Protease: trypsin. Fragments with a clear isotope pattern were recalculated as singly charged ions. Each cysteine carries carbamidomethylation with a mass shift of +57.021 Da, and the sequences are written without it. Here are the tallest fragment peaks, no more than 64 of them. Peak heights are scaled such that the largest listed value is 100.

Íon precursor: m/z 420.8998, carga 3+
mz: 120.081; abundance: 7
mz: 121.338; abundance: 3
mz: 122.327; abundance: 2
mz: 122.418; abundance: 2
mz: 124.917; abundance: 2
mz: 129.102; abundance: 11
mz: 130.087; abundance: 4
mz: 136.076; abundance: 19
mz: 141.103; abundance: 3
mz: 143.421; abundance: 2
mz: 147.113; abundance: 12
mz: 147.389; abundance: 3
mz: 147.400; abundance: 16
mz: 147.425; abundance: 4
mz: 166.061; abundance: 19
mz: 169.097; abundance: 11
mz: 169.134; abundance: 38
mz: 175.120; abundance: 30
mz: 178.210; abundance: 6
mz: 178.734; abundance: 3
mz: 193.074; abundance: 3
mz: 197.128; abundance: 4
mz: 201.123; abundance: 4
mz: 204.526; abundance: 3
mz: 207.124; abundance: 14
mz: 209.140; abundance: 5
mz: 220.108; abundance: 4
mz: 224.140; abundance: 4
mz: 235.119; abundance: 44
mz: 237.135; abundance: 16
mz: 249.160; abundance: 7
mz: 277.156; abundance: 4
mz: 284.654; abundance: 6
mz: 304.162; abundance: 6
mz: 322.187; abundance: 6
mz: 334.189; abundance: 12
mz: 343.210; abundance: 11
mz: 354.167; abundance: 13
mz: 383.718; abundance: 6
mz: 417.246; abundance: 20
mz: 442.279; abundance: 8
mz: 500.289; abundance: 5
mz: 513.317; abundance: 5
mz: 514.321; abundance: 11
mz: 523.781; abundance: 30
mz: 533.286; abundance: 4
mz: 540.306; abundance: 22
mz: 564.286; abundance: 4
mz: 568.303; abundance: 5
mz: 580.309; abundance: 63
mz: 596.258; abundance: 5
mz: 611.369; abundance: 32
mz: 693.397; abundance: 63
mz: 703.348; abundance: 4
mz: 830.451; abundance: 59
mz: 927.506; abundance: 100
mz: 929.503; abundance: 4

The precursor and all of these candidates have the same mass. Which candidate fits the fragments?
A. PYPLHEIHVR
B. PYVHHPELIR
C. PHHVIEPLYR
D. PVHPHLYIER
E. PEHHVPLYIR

Candidate D: PVHPHLYIER. Count the b and y ions that match: 1 for A, 1 for B, 2 for C, 11 for D and 1 for E.

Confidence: firm, 99%
Annotated peaks:
136.076 → immonium Y
169.134 → a2
175.120 → y1
197.128 → b2
207.124 → HP-CO internal
209.140 → VH-CO internal
235.119 → HP internal
237.135 → VH internal
249.160 → LY-CO internal
277.156 → LY internal
284.654 → b5(2+)
304.162 → y2
334.189 → b3
417.246 → y3
523.781 → y8-H2O(2+)
540.306 → a5
568.303 → b5
580.309 → y4
693.397 → y5
830.451 → y6
927.506 → y7